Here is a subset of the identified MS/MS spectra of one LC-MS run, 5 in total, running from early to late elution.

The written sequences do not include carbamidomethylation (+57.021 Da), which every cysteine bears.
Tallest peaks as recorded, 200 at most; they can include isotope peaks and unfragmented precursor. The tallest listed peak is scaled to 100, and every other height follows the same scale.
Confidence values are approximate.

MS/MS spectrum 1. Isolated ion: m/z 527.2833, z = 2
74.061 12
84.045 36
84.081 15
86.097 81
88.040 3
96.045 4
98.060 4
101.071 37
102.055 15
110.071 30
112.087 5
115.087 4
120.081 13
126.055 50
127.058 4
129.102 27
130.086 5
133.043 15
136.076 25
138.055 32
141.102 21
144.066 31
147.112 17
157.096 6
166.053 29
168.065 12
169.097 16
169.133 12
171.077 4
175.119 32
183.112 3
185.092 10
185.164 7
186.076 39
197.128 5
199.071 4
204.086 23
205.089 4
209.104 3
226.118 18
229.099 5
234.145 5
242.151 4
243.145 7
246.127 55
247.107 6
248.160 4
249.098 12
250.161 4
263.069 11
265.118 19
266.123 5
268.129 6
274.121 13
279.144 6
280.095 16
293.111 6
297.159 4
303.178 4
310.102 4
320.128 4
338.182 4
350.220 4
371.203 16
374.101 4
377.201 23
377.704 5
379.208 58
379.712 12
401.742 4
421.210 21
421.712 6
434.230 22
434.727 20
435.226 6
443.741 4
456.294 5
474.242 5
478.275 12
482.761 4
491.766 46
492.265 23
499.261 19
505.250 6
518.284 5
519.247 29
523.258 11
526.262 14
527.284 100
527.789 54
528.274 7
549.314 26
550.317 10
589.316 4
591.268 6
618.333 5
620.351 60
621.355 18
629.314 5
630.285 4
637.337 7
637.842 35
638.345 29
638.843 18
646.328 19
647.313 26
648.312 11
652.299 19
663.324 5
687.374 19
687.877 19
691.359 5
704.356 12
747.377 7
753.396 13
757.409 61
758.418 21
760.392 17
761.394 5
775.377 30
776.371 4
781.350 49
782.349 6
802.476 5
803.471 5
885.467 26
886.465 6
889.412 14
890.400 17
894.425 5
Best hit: APQHAAVGFR
Reliability: 99%
Alternatives: -
Theoretical neutral mass: 1052.5516 Da
Bond coverage: 8 of 9
Fragment ions:
84.045 → Q-NH3 immonium
101.071 → Q immonium
110.071 → H immonium
112.087 → R-NH3 immonium
120.081 → F immonium
141.102 → a2
169.097 → b2
175.119 → y1
242.151 → int. AAV
279.144 → b3-H2O
297.159 → b3
338.182 → b7^2
379.208 → y3
478.275 → y4
491.766 → y9^2
492.265 → y9^2 13C
505.250 → b5
527.284 → parent^2
527.789 → parent^2 13C
549.314 → y5
550.317 → y5 13C
620.351 → y6
621.355 → y6 13C
757.409 → y7
758.418 → y7 13C
885.467 → y8
886.465 → y8 13C
Probably co-isolated: CLEEGQYR, charge 2, m/z 527.73; its peaks: b2 274.121, y4 523.258, y5 652.299, y6 781.350, y7 894.425

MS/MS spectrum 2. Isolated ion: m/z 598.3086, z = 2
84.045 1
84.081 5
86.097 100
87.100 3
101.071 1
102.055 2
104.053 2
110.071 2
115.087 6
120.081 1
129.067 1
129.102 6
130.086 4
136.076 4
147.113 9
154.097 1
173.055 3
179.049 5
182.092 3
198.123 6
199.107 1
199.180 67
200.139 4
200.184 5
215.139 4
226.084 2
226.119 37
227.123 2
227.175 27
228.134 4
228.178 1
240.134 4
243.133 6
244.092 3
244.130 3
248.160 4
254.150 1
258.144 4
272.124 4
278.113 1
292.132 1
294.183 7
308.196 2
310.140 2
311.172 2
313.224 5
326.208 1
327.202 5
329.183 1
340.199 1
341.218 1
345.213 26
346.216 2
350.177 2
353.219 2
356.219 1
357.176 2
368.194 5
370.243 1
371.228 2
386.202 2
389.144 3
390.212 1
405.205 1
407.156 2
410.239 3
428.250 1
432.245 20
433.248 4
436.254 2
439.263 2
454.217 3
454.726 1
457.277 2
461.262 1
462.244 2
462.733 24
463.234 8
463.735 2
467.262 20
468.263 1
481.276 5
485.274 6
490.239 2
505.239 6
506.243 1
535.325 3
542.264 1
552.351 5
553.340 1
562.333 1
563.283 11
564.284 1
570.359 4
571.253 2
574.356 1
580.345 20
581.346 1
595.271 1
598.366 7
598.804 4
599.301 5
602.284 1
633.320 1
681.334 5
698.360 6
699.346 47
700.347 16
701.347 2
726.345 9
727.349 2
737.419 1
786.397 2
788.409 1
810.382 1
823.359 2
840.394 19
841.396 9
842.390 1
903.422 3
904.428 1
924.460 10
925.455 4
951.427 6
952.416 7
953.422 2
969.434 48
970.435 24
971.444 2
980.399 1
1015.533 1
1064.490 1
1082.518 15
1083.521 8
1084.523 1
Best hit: ILENYMSPTK
Reliability: 90%
Alternatives: -
Theoretical neutral mass: 1194.5955 Da
Bond coverage: 9 of 9
Fragment ions:
84.045 → E-H2O immonium
84.081 → K-NH3 immonium
86.097 → L/I immonium
87.100 → L/I immonium 13C
102.055 → E immonium
104.053 → M immonium
129.102 → y1-H2O
130.086 → y1-NH3
136.076 → Y immonium
147.113 → y1
199.107 → int. PT
199.180 → a2
200.184 → a2 13C
215.139 → int. LE-CO
226.084 → int. EN-H2O
227.175 → b2
228.178 → b2 13C
243.133 → int. LE
244.092 → int. EN
248.160 → y2
278.113 → int. NY
327.202 → y3-H2O
345.213 → y3
346.216 → y3 13C
356.219 → b3
357.176 → int. LEN
389.144 → int. ENY-H2O
407.156 → int. ENY
432.245 → y4
433.248 → y4 13C
563.283 → y5
564.284 → y5 13C
633.320 → b5
726.345 → y6
727.349 → y6 13C
823.359 → y7-NH3
840.394 → y7
841.396 → y7 13C
951.427 → y8-H2O
952.416 → y8-NH3
953.422 → y8-NH3 13C
969.434 → y8
970.435 → y8 13C
971.444 → y8 13C2
1082.518 → y9
1083.521 → y9 13C
1084.523 → y9 13C2

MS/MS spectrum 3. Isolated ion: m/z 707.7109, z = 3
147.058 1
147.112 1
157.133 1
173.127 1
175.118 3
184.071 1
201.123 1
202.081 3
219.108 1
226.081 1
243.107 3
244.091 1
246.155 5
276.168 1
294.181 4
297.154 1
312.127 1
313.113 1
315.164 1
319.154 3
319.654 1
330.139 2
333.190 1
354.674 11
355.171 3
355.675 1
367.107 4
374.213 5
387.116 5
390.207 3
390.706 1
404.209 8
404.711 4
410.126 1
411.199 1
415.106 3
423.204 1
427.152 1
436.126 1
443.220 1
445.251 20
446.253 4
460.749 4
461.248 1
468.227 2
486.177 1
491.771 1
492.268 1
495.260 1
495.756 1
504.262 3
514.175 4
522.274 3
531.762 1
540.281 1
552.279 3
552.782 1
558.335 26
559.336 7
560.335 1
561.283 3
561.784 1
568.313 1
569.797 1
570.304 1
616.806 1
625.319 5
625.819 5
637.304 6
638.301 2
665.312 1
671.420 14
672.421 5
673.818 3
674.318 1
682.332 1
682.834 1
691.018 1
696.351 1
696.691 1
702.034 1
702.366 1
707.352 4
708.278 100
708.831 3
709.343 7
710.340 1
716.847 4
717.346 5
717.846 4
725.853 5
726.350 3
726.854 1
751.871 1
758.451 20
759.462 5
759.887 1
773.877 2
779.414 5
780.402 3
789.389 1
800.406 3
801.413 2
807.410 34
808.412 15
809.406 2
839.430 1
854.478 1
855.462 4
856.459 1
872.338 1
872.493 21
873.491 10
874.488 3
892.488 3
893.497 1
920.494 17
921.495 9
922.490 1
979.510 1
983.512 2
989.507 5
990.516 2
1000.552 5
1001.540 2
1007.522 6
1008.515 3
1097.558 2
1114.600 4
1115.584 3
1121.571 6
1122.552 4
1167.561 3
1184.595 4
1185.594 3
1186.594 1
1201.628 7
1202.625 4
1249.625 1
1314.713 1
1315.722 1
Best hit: RHEVDAVLSNQNSIIAQAR
Reliability: 99%
Alternatives: -
Theoretical neutral mass: 2120.1087 Da
Bond coverage: 16 of 18
Fragment ions:
173.127 → int. LS-CO
175.118 → y1
184.071 → int. SN-H2O
201.123 → int. LS
202.081 → int. SN
243.107 → int. NQ
246.155 → y2
297.154 → int. LSN-H2O
312.127 → int. SNQ-H2O
315.164 → int. LSN
319.154 → b5^2
319.654 → b5^2 13C
330.139 → int. SNQ
354.674 → b6^2
374.213 → y3
404.209 → b7^2
404.711 → b7^2 13C
423.204 → b3
445.251 → y4
446.253 → y4 13C
460.749 → b8^2
461.248 → b8^2 13C
491.771 → y9-H2O^2
492.268 → y9-H2O^2 13C
495.260 → b9-H2O^2
495.756 → b9-NH3^2
504.262 → b9^2
522.274 → b4
552.279 → b10-H2O^2
552.782 → b10-H2O^2 13C
558.335 → y5
559.336 → y5 13C
560.335 → y5 13C2
561.283 → b10^2
561.784 → b10^2 13C
616.806 → b11-NH3^2
625.319 → b11^2
625.819 → b11^2 13C
637.304 → b5
671.420 → y6
672.421 → y6 13C
673.818 → b12-NH3^2
674.318 → b12-NH3^2 13C
682.332 → b12^2
682.834 → b12^2 13C
702.034 → parent-NH3^3
702.366 → parent-NH3^3 13C
716.847 → b13-H2O^2
717.346 → b13-NH3^2
717.846 → b13-NH3^2 13C
725.853 → b13^2
726.350 → b13^2 13C
726.854 → b13^2 13C2
758.451 → y7
773.877 → b14-NH3^2
779.414 → a7
789.389 → b7-H2O
807.410 → b7
808.412 → b7 13C
854.478 → y8-H2O
855.462 → y8-NH3
856.459 → y8-NH3 13C
872.493 → y8
873.491 → y8 13C
874.488 → y8 13C2
920.494 → b8
921.495 → b8 13C
989.507 → b9-H2O
990.516 → b9-H2O 13C
1000.552 → y9
1007.522 → b9
1097.558 → y10-NH3
1114.600 → y10
1121.571 → b10
1184.595 → y11-NH3
1185.594 → y11-NH3 13C
1186.594 → y11-NH3 13C2
1201.628 → y11
1202.625 → y11 13C
1249.625 → b11
1314.713 → y12
1315.722 → y12 13C

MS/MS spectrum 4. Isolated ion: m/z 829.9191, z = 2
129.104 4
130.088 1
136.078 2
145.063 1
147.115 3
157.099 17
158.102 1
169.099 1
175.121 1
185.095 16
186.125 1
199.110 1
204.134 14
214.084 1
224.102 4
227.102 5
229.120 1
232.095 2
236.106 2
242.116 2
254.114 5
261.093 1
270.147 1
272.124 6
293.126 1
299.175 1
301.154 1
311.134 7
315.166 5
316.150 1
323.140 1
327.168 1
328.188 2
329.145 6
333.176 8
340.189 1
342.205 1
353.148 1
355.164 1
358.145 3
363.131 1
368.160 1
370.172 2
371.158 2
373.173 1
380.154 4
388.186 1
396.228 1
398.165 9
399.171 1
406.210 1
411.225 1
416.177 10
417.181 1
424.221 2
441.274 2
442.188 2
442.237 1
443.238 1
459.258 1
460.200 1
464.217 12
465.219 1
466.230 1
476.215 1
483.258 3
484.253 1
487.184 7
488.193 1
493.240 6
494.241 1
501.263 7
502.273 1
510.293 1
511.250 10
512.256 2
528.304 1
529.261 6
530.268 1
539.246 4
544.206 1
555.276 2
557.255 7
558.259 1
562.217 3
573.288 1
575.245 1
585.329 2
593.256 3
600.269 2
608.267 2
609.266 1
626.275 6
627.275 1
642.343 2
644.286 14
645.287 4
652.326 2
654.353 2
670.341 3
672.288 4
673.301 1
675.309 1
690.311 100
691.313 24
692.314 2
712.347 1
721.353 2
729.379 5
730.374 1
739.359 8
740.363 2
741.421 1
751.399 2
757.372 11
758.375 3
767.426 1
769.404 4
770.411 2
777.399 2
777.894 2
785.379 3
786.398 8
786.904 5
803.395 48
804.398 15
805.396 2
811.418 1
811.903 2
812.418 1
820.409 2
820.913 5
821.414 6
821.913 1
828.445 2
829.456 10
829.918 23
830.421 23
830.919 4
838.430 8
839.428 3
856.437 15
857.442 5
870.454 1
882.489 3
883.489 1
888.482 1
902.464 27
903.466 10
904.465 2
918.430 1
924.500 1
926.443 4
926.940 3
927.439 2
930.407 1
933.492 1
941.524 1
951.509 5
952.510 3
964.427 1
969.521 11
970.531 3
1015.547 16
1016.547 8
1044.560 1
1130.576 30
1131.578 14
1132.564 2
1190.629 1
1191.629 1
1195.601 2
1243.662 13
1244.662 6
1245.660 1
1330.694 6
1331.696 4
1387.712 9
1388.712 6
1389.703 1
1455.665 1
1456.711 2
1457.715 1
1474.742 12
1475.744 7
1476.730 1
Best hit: SPSGSLDLVLPEMEGK
Reliability: 99%
Alternatives: -
Theoretical neutral mass: 1657.8233 Da
Bond coverage: 15 of 15
Fragment ions:
130.088 → y1-NH3
147.115 → y1
157.099 → a2
158.102 → a2 13C
185.095 → b2
186.125 → y2-H2O
204.134 → y2
227.102 → int. PE
229.120 → int. LD
254.114 → b3-H2O
272.124 → b3
311.134 → b4-H2O
315.166 → y3-H2O
316.150 → y3-NH3
328.188 → int. DLV
329.145 → b4
333.176 → y3
340.189 → int. LPE
358.145 → int. PEM
373.173 → int. GSLD
398.165 → b5-H2O
399.171 → b5-H2O 13C
416.177 → b5
417.181 → b5 13C
464.217 → y4
465.219 → y4 13C
487.184 → int. PEME
501.263 → a6
511.250 → b6-H2O
512.256 → b6-H2O 13C
529.261 → b6
530.268 → b6 13C
544.206 → int. PEMEG
557.255 → int. PSGSLD
558.259 → int. PSGSLD 13C
575.245 → y5-H2O
593.256 → y5
626.275 → b7-H2O
627.275 → b7-H2O 13C
644.286 → b7
645.287 → b7 13C
690.311 → y6
691.313 → y6 13C
692.314 → y6 13C2
729.379 → a8
739.359 → b8-H2O
740.363 → b8-H2O 13C
757.372 → b8
758.375 → b8 13C
777.399 → y15-H2O^2
777.894 → y15-H2O^2 13C
785.379 → y7-H2O
786.398 → y15^2
786.904 → y15^2 13C
803.395 → y7
804.398 → y7 13C
805.396 → y7 13C2
820.913 → parent-H2O^2
821.414 → parent-H2O^2 13C
821.913 → parent-H2O^2 13C2
828.445 → a9
829.918 → parent^2
830.421 → parent^2 13C
830.919 → parent^2 13C2
838.430 → b9-H2O
839.428 → b9-H2O 13C
856.437 → b9
857.442 → b9 13C
902.464 → y8
903.466 → y8 13C
904.465 → y8 13C2
941.524 → a10
951.509 → b10-H2O
952.510 → b10-H2O 13C
969.521 → b10
970.531 → b10 13C
1015.547 → y9
1016.547 → y9 13C
1130.576 → y10
1131.578 → y10 13C
1243.662 → y11
1244.662 → y11 13C
1245.660 → y11 13C2
1330.694 → y12
1331.696 → y12 13C
1387.712 → y13
1388.712 → y13 13C
1474.742 → y14
1475.744 → y14 13C

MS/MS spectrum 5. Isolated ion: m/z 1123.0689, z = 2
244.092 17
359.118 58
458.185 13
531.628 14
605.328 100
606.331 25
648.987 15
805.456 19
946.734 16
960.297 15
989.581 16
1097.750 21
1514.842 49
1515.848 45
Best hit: DQDVEGSPVSEILASIPVFDK
Reliability: 90%
Alternatives: -
Theoretical neutral mass: 2244.1162 Da
Bond coverage: 6 of 20
Fragment ions:
244.092 → b2
359.118 → b3
458.185 → b4
605.328 → y5
606.331 → y5 13C
805.456 → y7
1514.842 → y14
1515.848 → y14 13C

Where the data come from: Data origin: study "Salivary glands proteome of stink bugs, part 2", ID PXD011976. organism=Nezara viridula. Salivary gland proteomes of two phytophagous stink bugs, the invasive brown marmorated stink bug and the native southern green stink bug, were characterised by LC-MS/MS to compare salivary protein functions relevant to plant-insect interactions. This part of the dataset holds the southern green stink bug sample. Salivary glands from four mature females dissected, crushed and sonicated in extraction buffer; reduced, alkylated, cleaned up with a 2D Clean-Up Kit, digested in solution with trypsin; LC-MS/MS on Q Exactive Plus, positive ion mode. Experimental condition: material: salivary glands; sex and stage: mature female; extract: soluble protein extract, trypsin digest. Protein cleavage by trypsin. Mass spectrometer: Q Exactive Plus.